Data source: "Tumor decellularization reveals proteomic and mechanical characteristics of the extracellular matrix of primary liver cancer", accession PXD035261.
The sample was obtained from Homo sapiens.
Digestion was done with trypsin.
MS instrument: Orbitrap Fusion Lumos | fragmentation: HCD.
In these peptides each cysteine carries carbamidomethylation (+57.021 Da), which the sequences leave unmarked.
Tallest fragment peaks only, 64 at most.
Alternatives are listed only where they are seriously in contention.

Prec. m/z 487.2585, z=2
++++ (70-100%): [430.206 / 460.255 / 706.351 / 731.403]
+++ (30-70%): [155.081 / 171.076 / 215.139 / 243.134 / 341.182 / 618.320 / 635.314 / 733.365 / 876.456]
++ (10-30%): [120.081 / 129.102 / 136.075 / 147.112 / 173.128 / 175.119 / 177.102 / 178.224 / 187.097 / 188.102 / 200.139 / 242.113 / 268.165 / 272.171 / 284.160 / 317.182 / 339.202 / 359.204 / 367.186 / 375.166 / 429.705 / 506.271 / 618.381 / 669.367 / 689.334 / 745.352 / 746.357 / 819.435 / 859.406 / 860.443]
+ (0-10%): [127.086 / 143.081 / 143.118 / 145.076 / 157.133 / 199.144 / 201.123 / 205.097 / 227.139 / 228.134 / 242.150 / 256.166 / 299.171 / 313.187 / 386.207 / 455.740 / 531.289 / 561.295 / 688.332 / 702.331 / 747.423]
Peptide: PGIAEFPSR
Estimated confidence: 99%
Modified residues: none; Monoisotopic mass: 972.5029 Da; Matched intensity: 26%; Bond coverage: 7 of 8; Taxon: Homo sapiens; Measured neutral mass: 972.502 Da; Termini: one end was not made by the enzyme
Peak annotations:
706.351 y6
155.081 b2
876.456 y8
635.314 y5
506.271 y4
819.435 y7
268.165 b3
120.081 Imm-F
359.204 y3
175.119 y1
339.202 b4
127.086 a2
242.150 int GIA